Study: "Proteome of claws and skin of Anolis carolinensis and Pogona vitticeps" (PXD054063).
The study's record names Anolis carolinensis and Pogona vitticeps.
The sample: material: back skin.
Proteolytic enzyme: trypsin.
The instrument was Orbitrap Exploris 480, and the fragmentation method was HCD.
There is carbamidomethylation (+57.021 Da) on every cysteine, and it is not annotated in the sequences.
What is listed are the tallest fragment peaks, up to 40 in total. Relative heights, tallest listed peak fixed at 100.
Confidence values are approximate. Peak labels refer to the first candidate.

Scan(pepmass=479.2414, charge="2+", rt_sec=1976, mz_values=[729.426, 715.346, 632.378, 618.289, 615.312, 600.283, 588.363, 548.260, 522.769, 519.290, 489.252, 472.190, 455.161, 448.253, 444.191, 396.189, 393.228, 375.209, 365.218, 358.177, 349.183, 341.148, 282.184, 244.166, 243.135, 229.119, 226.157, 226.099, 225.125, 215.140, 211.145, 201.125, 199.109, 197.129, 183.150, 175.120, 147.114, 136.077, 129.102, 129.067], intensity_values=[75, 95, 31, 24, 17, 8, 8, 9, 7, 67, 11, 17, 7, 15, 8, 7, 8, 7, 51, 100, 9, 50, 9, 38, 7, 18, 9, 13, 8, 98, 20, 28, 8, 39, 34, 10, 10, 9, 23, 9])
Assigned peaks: 147.114 (y1 +K), 244.166 (y2 +P), 375.209 (y3 +M), 489.252 (y4 +N), 618.289 (y5 +E), 715.346 (y6 +P), 358.177 (y6^2), 243.135 (b2 +EL), 129.102 (y1-H2O), 226.157 (y2-H2O), 600.283 (y5-H2O), 225.125 (b2-H2O), 215.140 (a2), 341.148 (int. PEN), 472.190 (int. PENM)
Top candidate: ELPENMPK (confidence 99%)
Monoisotopic mass: 956.4637 Da
Precursor mass error: +4.7 ppm
Bond coverage: 6 of 7
Stretches of unproven order: E1-L2